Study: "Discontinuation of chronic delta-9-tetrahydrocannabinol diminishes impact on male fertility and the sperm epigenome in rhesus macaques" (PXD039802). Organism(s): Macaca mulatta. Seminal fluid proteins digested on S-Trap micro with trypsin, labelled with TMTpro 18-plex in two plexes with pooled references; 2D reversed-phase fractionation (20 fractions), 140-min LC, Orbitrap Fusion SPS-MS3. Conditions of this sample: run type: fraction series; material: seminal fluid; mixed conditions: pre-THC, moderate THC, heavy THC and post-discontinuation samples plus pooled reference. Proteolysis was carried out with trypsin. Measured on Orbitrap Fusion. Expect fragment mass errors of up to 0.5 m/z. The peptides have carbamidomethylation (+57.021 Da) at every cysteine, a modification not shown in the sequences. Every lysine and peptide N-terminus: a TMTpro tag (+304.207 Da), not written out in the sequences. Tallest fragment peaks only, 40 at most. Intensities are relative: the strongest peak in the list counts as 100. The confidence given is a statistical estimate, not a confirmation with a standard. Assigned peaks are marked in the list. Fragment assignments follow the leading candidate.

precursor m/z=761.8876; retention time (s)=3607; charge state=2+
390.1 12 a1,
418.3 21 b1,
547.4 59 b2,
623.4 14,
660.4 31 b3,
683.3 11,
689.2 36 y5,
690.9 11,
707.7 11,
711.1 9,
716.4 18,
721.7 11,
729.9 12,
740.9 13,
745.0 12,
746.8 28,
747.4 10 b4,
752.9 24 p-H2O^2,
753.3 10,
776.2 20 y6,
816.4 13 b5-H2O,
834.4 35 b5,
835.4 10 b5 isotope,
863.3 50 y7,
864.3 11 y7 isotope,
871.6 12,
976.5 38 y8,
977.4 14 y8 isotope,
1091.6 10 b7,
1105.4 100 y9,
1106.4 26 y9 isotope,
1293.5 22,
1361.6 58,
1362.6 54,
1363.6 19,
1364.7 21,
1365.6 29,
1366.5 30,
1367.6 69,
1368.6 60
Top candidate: IEISSPCCPR
Conf.: 0.99
Elemental formula: C57[13C]7H108N16[15N]2O20S2; Calculated mass: 1521.7604 Da; Precursor mass error: +0.1 ppm; Intensity explained: 49%; Bonds covered: 6 of 9; Precursor neutral mass: 1521.761 Da